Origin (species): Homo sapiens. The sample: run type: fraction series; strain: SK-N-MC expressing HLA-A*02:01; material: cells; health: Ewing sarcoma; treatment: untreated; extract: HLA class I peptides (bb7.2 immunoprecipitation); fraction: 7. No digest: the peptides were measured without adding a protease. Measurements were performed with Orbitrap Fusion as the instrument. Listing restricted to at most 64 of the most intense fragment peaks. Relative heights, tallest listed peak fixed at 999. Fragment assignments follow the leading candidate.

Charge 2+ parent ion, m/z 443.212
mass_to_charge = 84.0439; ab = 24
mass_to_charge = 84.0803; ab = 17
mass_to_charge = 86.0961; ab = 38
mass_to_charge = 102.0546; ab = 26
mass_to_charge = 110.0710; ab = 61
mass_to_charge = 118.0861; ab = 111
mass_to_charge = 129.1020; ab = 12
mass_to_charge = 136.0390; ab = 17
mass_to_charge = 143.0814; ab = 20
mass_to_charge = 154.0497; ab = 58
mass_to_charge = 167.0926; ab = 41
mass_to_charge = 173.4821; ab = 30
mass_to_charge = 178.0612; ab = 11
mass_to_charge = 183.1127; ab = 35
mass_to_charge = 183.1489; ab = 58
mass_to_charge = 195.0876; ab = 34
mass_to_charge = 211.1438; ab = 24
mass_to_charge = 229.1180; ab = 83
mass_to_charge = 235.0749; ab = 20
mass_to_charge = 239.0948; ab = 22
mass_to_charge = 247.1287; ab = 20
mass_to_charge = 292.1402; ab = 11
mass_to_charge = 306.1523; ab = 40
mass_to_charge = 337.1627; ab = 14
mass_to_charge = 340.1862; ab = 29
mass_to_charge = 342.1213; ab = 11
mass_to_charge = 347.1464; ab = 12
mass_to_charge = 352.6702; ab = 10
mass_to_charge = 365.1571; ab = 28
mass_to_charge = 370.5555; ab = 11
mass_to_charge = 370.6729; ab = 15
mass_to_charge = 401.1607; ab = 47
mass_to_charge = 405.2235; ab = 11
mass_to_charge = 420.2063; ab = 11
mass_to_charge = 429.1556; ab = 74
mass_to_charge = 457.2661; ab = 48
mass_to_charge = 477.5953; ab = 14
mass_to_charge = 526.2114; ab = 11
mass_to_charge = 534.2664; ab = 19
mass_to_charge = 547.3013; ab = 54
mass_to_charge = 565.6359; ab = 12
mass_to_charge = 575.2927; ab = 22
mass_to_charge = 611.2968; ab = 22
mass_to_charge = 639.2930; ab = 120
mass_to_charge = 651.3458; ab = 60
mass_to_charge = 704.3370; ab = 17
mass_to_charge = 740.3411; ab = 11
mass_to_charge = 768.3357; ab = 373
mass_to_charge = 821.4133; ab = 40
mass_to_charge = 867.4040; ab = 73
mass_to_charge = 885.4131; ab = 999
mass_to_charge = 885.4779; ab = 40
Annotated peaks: Imm-E-H2O = 84.0439, Imm-L/I = 86.0961, Imm-E = 102.0546, Imm-H = 110.0710, y1 = 118.0861, y2-H2O = 229.1180, b2 = 235.0749, y2 = 247.1287, int. GHP = 292.1402, int. PLE = 340.1862, int. M[+15.9949]GH = 342.1213, b4-CH4SO = 365.1571, a4 = 401.1607, int. GHPL = 405.2235, b4 = 429.1556, y4 = 457.2661, b5 = 526.2114, b6-CH4SO = 575.2927, a6 = 611.2968, b6 = 639.2930, y6 = 651.3458, b7-CH4SO = 704.3370, a7 = 740.3411, b7 = 768.3357, p = 885.4131
Best candidate: SM[+15.9949]GHPLEV (prob. 0.99)
Matched intensity: 75%; Bonds covered: 5 of 7; Protein: Mediator of RNA polymerase II transcription subunit 16 (MED16, Q9Y2X0); Location: 460-467; Measured neutral mass: 884.409 Da; Order not shown by the fragments: S1-M2, G3-H4